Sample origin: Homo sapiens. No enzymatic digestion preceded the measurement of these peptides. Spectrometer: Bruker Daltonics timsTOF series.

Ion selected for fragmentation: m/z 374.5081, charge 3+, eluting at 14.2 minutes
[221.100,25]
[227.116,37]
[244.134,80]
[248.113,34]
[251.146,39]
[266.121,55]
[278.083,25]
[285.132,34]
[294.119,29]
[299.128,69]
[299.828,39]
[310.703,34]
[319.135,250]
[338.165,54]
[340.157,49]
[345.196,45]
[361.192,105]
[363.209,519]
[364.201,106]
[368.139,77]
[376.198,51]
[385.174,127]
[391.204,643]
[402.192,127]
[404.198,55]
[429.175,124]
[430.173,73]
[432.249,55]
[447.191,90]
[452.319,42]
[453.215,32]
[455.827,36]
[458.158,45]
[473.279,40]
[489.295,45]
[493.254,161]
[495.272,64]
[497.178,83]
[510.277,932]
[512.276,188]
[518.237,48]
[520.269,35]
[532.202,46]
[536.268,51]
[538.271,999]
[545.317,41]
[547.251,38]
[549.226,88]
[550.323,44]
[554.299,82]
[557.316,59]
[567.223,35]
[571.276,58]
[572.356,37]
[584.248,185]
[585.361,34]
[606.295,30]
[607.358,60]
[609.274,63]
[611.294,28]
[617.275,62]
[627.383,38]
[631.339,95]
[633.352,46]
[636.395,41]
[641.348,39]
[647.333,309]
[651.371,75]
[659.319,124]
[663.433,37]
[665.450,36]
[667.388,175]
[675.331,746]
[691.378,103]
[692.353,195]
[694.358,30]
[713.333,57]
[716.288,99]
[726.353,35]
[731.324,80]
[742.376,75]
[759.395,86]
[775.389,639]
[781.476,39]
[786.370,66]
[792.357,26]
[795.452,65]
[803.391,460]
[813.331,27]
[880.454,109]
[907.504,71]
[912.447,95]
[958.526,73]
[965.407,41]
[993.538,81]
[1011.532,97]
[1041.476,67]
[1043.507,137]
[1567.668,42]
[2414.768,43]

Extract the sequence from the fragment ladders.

The precursor sits at m/z 374.5081 with charge 3+, so the neutral mass is 1120.502 Da.

y fragments, read from the C-terminus, starting with one water and one proton (19.018):
y2 319.135: +300.117 = a mass that would fit H + Y, or N + W
y3 447.191: +128.056 = Q
y4 584.248: +137.057 = H
y5 731.324: +147.076 = F
y7 965.407: +234.083 = a mass that would fit A + Y, or F + S, or M(+15.99) + S
MH+ exceeds the last y ion by 156.10, corresponding to R

b series | from N-terminus | start H+ (1.007):
b2 244.134: +243.127 = a mass that would fit D + K, or R + S
b3 391.204: +147.070 = F
b4 538.271: +147.067 = F
b5 675.331: +137.060 = H
b6 803.391: +128.060 = Q
Delta mass, final b ion to full peptide (MH+ minus water): 300.11 = a mass that would fit H + Y, or N + W

b 244.134 plus y 965.407 differs from the neutral mass plus two protons by 87.02 = S

These steps get as far as RSFFHQ{300.117}, leaving the gaps open.

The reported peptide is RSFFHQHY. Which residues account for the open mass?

Gap 300.117 -> HY (300.122)
Calculated mass 1120.520 Da; observed 1120.502 Da.

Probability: 99%
Peak assignments: 538.271 -> b4, 510.277 -> a4, 675.331 -> b5, 391.204 -> b3, 775.389 -> a6, 363.209 -> a3, 803.391 -> b6, 647.333 -> a5, 319.135 -> y2, 584.248 -> y4, 402.192 -> b6^2, 429.175 -> y3-H2O, 447.191 -> y3, 244.134 -> b2, 731.324 -> y5, 430.173 -> y3-NH3, 786.370 -> b6-NH3, 338.165 -> b5^2, 965.407 -> y7, 227.116 -> b2-NH3, 520.269 -> b4-H2O, 567.223 -> y4-NH3